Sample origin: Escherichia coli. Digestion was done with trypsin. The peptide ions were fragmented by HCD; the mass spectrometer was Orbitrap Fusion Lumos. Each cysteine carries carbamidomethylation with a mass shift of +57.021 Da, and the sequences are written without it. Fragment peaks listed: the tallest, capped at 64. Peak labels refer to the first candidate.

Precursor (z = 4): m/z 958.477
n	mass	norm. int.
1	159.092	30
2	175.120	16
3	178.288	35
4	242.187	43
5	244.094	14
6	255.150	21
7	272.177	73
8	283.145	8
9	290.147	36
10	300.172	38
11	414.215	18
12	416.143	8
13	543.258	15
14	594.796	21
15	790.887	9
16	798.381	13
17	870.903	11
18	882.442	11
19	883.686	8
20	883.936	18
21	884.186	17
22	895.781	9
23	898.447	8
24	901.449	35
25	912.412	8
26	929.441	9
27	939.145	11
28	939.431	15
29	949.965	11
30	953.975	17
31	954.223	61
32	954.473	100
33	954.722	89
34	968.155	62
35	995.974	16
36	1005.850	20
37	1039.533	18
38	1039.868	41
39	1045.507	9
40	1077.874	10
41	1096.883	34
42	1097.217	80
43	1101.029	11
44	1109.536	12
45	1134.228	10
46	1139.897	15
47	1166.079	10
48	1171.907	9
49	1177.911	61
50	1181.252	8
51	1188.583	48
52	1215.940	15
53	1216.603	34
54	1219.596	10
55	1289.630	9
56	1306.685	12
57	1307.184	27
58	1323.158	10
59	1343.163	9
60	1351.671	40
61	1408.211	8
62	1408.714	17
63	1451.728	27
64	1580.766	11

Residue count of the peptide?
Peptide length = 34 residues.

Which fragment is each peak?
ion	m/z
immonium W	159.092
y1	175.120
internal-NE	244.094
a2	272.177
y2	290.147
b2	300.172
b3	414.215
internal-NEGD	416.143
b4	543.258
y10²⁺	594.796
y14²⁺	790.887
y6	798.381
y15²⁺	870.903
y23³⁺	882.442
y32⁴⁺	883.686
y32⁴⁺ isotope	883.936
y32⁴⁺ 2nd isotope	884.186
y24³⁺	901.449
b8-NH3	912.412
b8	929.441
y25³⁺	939.145
y16²⁺	939.431
precursor-H2O⁴⁺	953.975
precursor-NH3⁴⁺	954.223
precursor-NH3⁴⁺ isotope	954.473
precursor-NH3⁴⁺ 2nd isotope	954.722
y26³⁺	968.155
y17²⁺	995.974
y27³⁺	1005.850
y28³⁺	1039.533
y28³⁺ isotope	1039.868
y18²⁺	1045.507
y29³⁺	1077.874
y30³⁺	1096.883
y30³⁺ isotope	1097.217
y19-NH3²⁺	1101.029
y19²⁺	1109.536
y31³⁺	1139.897
y20²⁺	1166.079
y32³⁺	1177.911
b32³⁺	1181.252
y10	1188.583
y21²⁺	1216.603
b33³⁺	1219.596
y11	1289.630
y23²⁺	1323.158
y24-NH3²⁺	1343.163
y24²⁺	1351.671
y25²⁺	1408.211
y25²⁺ isotope	1408.714
y26²⁺	1451.728
y14	1580.766

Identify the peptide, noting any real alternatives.
WLNEGDTISIGNVTLQVLHCPGHTPGHVVFFDDR - near certain